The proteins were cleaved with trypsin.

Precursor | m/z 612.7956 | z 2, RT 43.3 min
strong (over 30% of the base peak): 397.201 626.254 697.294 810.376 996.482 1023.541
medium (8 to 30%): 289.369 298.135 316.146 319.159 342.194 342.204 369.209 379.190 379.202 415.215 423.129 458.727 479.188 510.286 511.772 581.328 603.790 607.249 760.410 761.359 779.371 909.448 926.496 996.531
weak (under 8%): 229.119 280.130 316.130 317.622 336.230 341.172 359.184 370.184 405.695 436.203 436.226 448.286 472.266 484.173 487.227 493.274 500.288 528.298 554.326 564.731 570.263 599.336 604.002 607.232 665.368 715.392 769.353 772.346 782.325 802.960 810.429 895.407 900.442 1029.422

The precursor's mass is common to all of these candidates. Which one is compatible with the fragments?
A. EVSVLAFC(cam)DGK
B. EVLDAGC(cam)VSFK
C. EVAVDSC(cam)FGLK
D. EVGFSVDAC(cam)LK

A - EVSVLAFC(cam)DGK. Matched b and y ion counts: 13 for A, 3 for B, 2 for C and 2 for D.

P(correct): 99%
Assignments: 319.16 (y3+) | 479.19 (y4+) | 626.25 (y5+) | 697.29 (y6+) | 810.38 (y7+) | 405.70 (y7++) | 909.45 (y8+) | 996.48 (y9+) | 229.12 (b2+) | 316.15 (b3+) | 415.22 (b4+) | 528.30 (b5+) | 599.34 (b6+) | 298.14 (b3-H2O+) | 397.20 (b4-H2O+) | 510.29 (b5-H2O+) | 581.33 (b6-H2O+) | 603.79 (p-H2O++) | 423.13 (internal FC(cam)D)